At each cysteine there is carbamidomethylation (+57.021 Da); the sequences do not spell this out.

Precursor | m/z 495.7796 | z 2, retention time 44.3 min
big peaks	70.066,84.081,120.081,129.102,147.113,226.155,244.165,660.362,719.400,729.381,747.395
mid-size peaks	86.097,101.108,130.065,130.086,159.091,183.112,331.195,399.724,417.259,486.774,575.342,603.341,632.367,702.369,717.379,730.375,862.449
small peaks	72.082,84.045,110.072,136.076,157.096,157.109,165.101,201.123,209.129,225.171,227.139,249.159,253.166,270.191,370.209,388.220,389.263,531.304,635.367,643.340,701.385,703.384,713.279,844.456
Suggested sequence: RLFWGSPK
Confidence in the match: 0.99
PTMs: none
Elemental formula: C48H71N13O10
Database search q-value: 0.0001
Protein: Uncharacterized protein (DPMN_026955, A0A9D4LS11)
Location: 20-27
Protein's organism: Dreissena polymorpha
Neutral mass: 989.545 Da
Order not shown by the fragments: R1-L2
Labelled peaks:
ion	m/z
y1	147.113
y2	244.165
y3	331.195
y4	388.220
b2	270.191
b3	417.259
b4	603.341
b5	660.362
b6	747.395
b7	844.456
y1-H2O	129.102
y1-NH3	130.086
y2-H2O	226.155
y2-NH3	227.139
y4-H2O	370.209
b2-NH3	253.166
b5-NH3	643.340
b6-H2O	729.381
b6-NH3	730.375
a3	389.263
a4	575.342
a5	632.367
a6	719.400
precursor-H2O++	486.774
Imm-P	70.066
Imm-K-NH3	84.081
Imm-L/I	86.097
Imm-K	101.108
Imm-F	120.081
Imm-W	159.091

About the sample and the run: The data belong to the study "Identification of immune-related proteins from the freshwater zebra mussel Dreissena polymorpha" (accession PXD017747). Material from Dreissena polymorpha was analysed. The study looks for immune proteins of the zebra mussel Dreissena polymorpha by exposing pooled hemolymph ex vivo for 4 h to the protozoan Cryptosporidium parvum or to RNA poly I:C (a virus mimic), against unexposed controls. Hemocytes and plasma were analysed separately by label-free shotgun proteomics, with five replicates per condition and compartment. For digestion, trypsin was used. Spectra were acquired on Q Exactive HF.